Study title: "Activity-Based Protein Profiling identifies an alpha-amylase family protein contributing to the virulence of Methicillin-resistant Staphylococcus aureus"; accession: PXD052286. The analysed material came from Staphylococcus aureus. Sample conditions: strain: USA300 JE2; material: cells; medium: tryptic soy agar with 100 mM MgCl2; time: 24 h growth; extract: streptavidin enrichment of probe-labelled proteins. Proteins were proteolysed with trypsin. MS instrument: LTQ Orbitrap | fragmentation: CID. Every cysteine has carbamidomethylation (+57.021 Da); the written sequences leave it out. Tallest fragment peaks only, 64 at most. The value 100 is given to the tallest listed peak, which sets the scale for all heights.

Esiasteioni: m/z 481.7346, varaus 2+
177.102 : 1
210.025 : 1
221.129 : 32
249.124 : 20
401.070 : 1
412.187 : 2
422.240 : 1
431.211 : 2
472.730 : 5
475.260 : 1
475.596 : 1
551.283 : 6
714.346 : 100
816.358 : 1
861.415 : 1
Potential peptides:
1. TFYEQFK, probability 99%
Mods: none
Monoisotopic mass: 961.4545 Da
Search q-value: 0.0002
From protein: Xanthine phosphoribosyltransferase (xpt, Q99WJ1)
Location: 41-47
Taxon: Staphylococcus aureus
Measured neutral mass: 961.455 Da
Matched peaks: [(714.346, "y5"), (221.129, "a2"), (249.124, "b2"), (551.283, "y4"), (472.730, "parent-H2O++"), (412.187, "b3"), (431.211, "y6++"), (816.358, "b6"), (422.240, "y3"), (861.415, "y6")]